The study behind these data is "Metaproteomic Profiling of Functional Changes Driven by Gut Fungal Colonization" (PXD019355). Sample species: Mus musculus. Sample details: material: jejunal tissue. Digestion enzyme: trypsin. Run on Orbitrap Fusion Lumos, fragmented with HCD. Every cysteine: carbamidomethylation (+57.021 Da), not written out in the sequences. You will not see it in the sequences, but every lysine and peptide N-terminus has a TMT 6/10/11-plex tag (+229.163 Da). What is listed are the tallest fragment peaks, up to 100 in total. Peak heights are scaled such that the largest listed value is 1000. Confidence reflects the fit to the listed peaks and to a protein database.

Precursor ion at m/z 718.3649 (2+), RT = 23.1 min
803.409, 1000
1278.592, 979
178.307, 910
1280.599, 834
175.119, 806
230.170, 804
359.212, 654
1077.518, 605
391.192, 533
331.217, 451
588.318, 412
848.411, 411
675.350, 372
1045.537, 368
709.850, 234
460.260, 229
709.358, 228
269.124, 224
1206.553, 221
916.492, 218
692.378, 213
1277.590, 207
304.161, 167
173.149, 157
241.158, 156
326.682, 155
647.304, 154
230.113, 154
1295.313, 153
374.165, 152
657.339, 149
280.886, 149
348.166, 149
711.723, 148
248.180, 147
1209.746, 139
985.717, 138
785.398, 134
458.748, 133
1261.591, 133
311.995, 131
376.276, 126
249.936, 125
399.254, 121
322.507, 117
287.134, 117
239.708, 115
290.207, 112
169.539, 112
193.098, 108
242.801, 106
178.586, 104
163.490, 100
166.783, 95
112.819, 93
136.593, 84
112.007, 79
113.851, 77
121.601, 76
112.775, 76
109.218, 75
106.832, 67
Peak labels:
175.119 → y1
304.161 → y2
391.192 → y3
848.411 → y7
1077.518 → y9
359.212 → b1
460.260 → b2
588.318 → b3
675.350 → b4
803.409 → b5
916.492 → b6
1045.537 → b7
287.134 → y2-NH3
374.165 → y3-NH3
657.339 → b4-H2O
785.398 → b5-H2O
331.217 → a1
709.358 → prec-H2O 2+
709.850 → prec-NH3 2+
230.113 → int TQ
230.170 → cleaved tag
Ranked matches:
  ETQSQLESER (firm)
Modifications: only the fixed ones
Elemental formula: C55[13C]4H99N16[15N]O24
Monoisotopic mass: 1434.7153 Da
Precursor mass error: -0.1 ppm
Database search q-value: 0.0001
From protein: Desmoplakin (Dsp, E9Q557)
Position in protein: 1935-1944
Species: Mus musculus
Precursor neutral mass: 1434.715 Da
Residues the ladder does not order: none